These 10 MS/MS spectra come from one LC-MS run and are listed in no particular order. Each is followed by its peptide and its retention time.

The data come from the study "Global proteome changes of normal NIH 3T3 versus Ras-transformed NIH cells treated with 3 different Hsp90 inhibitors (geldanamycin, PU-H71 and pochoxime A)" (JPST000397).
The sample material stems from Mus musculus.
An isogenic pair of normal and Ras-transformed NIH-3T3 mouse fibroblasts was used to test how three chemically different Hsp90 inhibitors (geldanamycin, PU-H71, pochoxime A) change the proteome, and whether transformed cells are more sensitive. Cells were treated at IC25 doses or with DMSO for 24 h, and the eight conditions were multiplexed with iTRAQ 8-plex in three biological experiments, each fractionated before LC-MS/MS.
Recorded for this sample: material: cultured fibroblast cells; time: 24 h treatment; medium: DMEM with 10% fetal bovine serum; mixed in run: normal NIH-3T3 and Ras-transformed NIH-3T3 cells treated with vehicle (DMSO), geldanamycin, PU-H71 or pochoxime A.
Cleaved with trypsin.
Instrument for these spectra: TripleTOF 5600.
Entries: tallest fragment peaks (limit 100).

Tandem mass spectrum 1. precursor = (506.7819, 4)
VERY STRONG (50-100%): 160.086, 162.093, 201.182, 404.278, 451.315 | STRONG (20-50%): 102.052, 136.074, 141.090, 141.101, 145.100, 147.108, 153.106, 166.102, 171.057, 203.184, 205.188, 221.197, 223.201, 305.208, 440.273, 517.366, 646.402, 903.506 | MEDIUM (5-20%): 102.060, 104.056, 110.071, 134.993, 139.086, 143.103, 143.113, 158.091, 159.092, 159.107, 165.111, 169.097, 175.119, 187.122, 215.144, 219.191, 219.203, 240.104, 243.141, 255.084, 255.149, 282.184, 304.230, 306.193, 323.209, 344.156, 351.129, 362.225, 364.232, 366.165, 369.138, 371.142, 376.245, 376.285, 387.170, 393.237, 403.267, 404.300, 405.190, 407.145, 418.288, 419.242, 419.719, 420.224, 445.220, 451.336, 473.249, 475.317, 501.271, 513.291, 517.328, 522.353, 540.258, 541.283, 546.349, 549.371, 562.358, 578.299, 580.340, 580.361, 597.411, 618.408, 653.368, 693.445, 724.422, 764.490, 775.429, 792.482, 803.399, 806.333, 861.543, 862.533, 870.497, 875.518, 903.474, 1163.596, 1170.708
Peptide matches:
1) [+304.2054]-VIEEQMEPALEK[+304.2054] [almost certain]
Marked peaks:
internal PAL	282.184
a1	376.285
b1	404.278
y1	451.315
b2	517.366
y2-H2O	562.358
y2	580.361
a3	618.408
b3	646.402
y3	693.445
y4	764.490
y5	861.543
a5	875.518
b5	903.506
b7	1163.596
RT: 34.3 min

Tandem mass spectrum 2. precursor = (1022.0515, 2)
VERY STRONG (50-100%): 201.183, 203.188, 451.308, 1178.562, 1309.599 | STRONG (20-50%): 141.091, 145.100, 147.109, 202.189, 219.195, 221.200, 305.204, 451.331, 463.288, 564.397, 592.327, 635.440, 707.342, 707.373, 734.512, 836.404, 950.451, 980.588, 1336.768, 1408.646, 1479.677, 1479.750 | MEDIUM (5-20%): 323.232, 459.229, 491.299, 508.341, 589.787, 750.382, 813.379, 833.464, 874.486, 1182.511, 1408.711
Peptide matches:
1) [+304.2054]-WTDENIDMVALK[+304.2054] [almost certain]
Marked peaks:
internal IDMV	459.229
a1	463.288
b1	491.299
y2	564.397
y3	635.440
b3	707.373
y4	734.512
b4	836.404
b5	950.451
y6	980.588
b7	1178.562
b8	1309.599
y9	1336.768
b9	1408.646
RT: 41.0 min

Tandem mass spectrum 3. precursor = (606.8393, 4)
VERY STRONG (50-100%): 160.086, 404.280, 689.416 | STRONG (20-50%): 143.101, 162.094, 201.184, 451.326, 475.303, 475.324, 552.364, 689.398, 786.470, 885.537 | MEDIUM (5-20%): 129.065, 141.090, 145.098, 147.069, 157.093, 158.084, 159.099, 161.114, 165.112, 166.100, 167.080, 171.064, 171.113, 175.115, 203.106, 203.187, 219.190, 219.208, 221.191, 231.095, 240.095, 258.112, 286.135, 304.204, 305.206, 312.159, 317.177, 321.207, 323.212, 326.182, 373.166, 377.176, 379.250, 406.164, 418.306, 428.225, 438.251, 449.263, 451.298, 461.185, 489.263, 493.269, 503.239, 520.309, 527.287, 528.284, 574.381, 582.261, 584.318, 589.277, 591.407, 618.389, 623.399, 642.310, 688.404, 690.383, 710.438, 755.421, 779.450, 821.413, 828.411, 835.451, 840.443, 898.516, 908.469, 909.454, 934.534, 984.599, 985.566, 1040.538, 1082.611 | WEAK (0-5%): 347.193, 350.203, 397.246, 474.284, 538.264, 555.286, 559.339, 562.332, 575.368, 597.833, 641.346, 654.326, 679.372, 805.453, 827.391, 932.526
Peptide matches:
1) [+304.2054]-VAVDPVVTEQPSTSSATK[+304.2054] [almost certain]
Marked peaks:
internal PVVT	397.246
b1	404.280
y1	451.326
b2	475.324
y7++	493.269
y2	552.364
b3	574.381
y3	623.399
b4	689.416
y4	710.438
y5-H2O	779.450
b5	786.470
b6	885.537
y6	898.516
b7	984.599
y7	985.566
y8	1082.611
RT: 26.8 min

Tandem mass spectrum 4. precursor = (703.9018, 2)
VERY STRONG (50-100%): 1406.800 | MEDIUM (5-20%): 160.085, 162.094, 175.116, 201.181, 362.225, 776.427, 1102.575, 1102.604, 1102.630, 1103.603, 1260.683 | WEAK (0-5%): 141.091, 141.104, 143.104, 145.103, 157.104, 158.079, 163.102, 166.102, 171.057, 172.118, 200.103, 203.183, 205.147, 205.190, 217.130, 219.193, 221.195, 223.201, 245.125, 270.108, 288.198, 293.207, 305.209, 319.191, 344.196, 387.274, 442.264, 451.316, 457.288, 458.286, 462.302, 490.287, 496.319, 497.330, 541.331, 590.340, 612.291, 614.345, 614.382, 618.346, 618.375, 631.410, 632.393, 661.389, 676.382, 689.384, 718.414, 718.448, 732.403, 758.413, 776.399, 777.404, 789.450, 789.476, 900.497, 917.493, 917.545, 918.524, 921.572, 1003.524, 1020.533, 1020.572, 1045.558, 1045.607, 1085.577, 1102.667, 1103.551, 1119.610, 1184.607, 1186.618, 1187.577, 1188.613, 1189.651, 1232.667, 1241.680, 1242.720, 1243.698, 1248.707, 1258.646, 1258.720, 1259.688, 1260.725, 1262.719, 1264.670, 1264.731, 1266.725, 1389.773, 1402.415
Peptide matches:
1) [+304.2054]-GQQASPFVLR [almost certain]
Marked peaks:
y1	175.116
y2	288.198
cleaved tag	305.209
b1	362.225
y3	387.274
a2	462.302
b2	490.287
a3	590.340
b3	618.346
a4	661.389
b4	689.384
y6	718.414
b5-H2O	758.413
b5	776.427
y7	789.450
y8-NH3	900.497
b7-NH3	1003.524
b7	1020.533
y9	1045.558
b8-NH3	1102.575
b8	1119.610
b9	1232.667
parent	1406.800
RT: 27.2 min

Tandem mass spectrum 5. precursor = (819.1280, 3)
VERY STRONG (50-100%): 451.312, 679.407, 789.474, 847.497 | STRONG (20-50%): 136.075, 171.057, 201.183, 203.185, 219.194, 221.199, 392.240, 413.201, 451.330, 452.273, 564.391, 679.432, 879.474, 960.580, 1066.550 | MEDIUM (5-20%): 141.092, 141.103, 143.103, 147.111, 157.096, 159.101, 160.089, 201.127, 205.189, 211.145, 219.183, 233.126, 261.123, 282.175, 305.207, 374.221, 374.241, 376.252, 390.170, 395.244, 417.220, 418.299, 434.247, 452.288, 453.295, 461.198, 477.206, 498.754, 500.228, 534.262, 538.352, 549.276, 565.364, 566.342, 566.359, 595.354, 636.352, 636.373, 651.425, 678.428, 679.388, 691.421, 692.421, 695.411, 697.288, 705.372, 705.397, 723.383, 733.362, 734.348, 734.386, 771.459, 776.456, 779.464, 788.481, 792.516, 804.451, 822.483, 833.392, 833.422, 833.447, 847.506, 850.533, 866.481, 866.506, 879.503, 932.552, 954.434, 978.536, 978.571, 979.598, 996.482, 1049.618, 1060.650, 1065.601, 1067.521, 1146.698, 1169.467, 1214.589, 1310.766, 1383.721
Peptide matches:
1) [+304.2054]-FINPAIVSPYEAGILDK[+304.2054] [highly likely]
Marked peaks:
Y immonium	136.075
y1	451.312
y6-NH3++	452.273
b1	452.288
b2	565.364
y2	566.342
a3	651.425
b3	679.407
y3	679.432
b4	776.456
y4	792.516
b5	847.497
b6	960.580
y7	1049.618
b8	1146.698
RT: 47.6 min

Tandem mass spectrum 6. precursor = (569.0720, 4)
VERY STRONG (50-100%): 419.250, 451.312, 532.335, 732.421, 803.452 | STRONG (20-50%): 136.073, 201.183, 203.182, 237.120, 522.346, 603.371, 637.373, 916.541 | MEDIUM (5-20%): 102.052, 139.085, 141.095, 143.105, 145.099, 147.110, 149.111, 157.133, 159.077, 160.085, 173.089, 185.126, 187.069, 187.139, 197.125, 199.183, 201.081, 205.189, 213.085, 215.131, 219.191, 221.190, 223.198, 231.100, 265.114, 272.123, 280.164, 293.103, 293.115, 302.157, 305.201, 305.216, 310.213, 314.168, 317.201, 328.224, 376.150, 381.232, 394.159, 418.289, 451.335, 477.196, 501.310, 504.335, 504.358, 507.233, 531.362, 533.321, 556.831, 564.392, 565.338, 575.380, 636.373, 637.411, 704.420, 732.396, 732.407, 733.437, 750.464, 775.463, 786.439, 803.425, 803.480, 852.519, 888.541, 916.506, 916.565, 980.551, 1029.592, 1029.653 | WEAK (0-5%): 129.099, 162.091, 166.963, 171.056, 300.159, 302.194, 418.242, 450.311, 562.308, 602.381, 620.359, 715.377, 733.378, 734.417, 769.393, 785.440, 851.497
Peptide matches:
1) [+304.2054]-NLAEALLTYETLDAK[+304.2054] [almost certain]
Marked peaks:
E immonium	102.052
Y immonium	136.073
internal LA-CO	157.133
internal DA-CO	159.077
internal LA	185.126
internal DA	187.069
internal TY-CO	237.120
internal TY	265.114
internal AEA	272.123
internal LAE	314.168
internal TYE-H2O	376.150
internal TYE	394.159
b1	419.250
y1	451.312
a2	504.335
y2	522.346
b2	532.335
a3	575.380
b3	603.371
y3-NH3	620.359
y3	637.373
a4	704.420
b4-NH3	715.377
b4	732.421
y4-NH3	733.437
y4	750.464
b5-H2O	785.440
b5-NH3	786.439
b5	803.452
y5	851.497
a6	888.541
b6	916.541
y6	980.551
RT: 48.7 min

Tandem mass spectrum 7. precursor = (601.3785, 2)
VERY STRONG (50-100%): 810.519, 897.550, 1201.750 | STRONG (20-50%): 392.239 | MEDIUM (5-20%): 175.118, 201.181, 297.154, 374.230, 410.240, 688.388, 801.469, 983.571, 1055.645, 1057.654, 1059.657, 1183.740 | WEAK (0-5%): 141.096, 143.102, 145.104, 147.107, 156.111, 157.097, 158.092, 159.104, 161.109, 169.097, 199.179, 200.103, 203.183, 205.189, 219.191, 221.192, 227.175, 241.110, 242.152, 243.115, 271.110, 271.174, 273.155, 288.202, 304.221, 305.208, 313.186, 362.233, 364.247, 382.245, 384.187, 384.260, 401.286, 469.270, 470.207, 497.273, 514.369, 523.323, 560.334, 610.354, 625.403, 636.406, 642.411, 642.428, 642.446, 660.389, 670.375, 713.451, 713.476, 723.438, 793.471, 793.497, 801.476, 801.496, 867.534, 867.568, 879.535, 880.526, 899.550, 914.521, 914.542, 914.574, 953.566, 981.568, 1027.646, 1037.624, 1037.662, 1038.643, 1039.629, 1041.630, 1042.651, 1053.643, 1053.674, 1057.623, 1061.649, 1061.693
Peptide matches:
1) [+304.2054]-SPAQILLR [highly likely]
Marked peaks:
y1-NH3	158.092
internal PA	169.097
y1	175.118
internal IL-CO	199.179
internal AQ	200.103
internal IL	227.175
y2-NH3	271.174
y2	288.202
internal PAQ	297.154
internal AQI	313.186
a1	364.247
y3-NH3	384.260
b1	392.239
y3	401.286
internal PAQI	410.240
y4	514.369
internal PAQIL	523.323
b3	560.334
y5-NH3	625.403
internal PAQILL	636.406
y5	642.428
b4-H2O	670.375
b4	688.388
y7-NH3	793.497
b5	801.476
y7	810.519
b7	1027.646
parent	1201.750
RT: 31.0 min

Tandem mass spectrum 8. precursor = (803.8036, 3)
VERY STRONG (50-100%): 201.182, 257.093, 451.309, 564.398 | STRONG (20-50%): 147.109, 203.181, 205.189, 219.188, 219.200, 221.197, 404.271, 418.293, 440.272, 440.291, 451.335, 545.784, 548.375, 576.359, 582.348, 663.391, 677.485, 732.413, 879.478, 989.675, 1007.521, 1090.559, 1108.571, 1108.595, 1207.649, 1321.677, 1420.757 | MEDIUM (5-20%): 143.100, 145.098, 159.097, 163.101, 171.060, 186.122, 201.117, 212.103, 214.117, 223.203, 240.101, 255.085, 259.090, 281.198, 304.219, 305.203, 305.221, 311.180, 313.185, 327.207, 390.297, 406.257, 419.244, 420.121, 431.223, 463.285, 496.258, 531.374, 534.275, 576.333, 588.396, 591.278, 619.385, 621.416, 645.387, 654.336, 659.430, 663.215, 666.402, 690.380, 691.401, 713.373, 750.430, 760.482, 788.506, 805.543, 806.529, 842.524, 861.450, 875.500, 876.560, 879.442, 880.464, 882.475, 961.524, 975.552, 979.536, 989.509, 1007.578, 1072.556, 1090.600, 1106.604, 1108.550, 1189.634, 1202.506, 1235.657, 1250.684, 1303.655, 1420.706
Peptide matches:
1) [+304.2054]-TGLSSEQTVNVLAQILK[+304.2054] [almost certain]
Marked peaks:
internal VNV	313.185
b1	406.257
y1	451.309
b2	463.285
a3	548.375
y2	564.398
b3	576.359
b4-H2O	645.387
b4	663.391
y3	677.485
b5-H2O	732.413
b5	750.430
y4-NH3	788.506
y4	805.543
b6-H2O	861.450
b6	879.478
a7	979.536
b7-H2O	989.509
y6	989.675
b7	1007.521
b8-H2O	1090.559
b8	1108.571
b9-H2O	1189.634
b9	1207.649
b10-H2O	1303.655
b10	1321.677
b11	1420.757
RT: 49.0 min

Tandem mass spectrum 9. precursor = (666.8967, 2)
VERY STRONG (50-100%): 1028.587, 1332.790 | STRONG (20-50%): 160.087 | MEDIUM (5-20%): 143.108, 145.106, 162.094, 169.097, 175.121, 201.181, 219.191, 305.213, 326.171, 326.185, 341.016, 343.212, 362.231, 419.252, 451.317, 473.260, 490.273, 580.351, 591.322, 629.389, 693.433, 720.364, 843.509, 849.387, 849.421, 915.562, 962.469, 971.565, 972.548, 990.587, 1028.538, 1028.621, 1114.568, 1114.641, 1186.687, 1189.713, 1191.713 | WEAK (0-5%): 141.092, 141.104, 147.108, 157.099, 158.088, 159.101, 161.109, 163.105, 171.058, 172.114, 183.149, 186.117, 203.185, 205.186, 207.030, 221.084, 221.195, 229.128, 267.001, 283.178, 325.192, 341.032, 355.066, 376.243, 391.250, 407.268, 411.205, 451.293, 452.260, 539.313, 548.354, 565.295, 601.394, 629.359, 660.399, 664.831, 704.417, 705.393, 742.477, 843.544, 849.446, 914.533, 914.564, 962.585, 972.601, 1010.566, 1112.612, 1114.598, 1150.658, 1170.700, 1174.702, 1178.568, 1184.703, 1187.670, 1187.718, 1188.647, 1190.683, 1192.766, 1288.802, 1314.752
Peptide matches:
1) [+304.2054]-GGPILTFPAR [almost certain]
Marked peaks:
y1	175.121
y2-NH3	229.128
cleaved tag	305.213
y3-NH3	326.185
y3	343.212
b1	362.231
b2	419.252
y4-NH3	473.260
y4	490.273
y5	591.322
a4	601.394
b4	629.389
y6	704.417
b5	742.477
b6	843.509
y8	914.533
y9	971.565
b7-H2O	972.601
b7	990.587
parent	1332.790
RT: 32.1 min

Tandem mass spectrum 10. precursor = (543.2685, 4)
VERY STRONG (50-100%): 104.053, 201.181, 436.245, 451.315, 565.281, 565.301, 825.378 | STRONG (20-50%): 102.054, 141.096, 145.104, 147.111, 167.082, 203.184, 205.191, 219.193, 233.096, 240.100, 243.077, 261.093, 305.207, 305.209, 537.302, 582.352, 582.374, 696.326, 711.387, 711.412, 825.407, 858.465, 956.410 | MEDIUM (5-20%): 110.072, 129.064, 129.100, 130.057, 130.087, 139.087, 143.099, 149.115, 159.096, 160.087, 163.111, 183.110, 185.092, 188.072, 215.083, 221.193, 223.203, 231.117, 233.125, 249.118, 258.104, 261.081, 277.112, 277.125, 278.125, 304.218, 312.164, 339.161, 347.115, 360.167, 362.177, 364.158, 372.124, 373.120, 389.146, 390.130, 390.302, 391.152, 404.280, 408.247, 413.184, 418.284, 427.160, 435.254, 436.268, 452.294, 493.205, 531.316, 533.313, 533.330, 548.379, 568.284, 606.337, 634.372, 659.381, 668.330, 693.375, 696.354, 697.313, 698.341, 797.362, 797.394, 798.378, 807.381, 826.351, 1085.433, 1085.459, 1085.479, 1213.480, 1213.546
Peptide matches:
1) [+304.2054]-MEMEMEQVFEMK[+304.2054] [almost certain]
Marked peaks:
E immonium	102.054
M immonium	104.053
cleaved tag	305.209
internal MEQ	389.146
internal EME	390.130
b1	436.245
y1	451.315
a2	537.302
b2	565.301
y2	582.352
a3	668.330
y3-H2O	693.375
b3	696.326
y3	711.412
b4-H2O	807.381
b4	825.378
y4	858.465
b5	956.410
b6	1085.459
RT: 48.6 min